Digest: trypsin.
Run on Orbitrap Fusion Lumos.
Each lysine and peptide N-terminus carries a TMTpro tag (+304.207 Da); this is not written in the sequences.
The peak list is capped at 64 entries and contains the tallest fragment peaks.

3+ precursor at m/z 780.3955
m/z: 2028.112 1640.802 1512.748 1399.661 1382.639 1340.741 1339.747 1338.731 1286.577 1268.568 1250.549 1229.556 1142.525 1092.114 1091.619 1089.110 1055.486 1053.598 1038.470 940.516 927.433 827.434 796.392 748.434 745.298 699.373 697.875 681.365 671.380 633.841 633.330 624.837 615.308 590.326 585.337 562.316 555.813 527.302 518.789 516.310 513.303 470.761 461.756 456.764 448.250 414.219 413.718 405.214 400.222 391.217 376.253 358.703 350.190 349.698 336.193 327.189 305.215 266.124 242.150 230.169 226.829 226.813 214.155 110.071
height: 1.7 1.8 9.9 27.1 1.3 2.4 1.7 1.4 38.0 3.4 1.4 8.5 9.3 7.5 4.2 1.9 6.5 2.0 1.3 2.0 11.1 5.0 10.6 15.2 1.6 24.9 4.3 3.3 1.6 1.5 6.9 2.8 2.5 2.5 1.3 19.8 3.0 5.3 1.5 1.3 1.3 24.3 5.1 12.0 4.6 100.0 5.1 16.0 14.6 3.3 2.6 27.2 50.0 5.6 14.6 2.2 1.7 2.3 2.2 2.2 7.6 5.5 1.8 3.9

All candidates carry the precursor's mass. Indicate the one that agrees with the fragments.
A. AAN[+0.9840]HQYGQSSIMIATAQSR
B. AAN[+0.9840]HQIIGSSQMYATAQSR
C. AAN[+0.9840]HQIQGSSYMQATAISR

B (AAN[+0.9840]HQIIGSSQMYATAQSR).

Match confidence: secure
Matched peaks:
- H immonium, 110.07
- int QI-CO, 214.16
- int QI, 242.15
- int HQ, 266.12
- intact tag, 305.22
- b(4)^2, 350.19
- b(1), 376.25
- b(5)-H2O^2, 405.21
- b(5)^2, 414.22
- b(6)-H2O^2, 461.76
- b(6)^2, 470.76
- b(7)-NH3^2, 518.79
- b(7)^2, 527.30
- b(8)^2, 555.81
- b(3), 562.32
- b(9)-H2O^2, 590.33
- y(6), 633.33
- b(10)-H2O^2, 633.84
- a(4), 671.38
- b(4)-H2O, 681.37
- b(11)-H2O^2, 697.88
- b(4), 699.37
- y(7), 796.39
- b(5), 827.43
- y(8), 927.43
- b(6), 940.52
- y(9)-NH3, 1038.47
- b(7), 1053.60
- y(9), 1055.49
- y(10), 1142.53
- y(11), 1229.56
- y(12)-H2O, 1268.57
- y(12), 1286.58
- y(13)-NH3, 1382.64
- y(13), 1399.66
- y(14), 1512.75
- y(15), 1640.80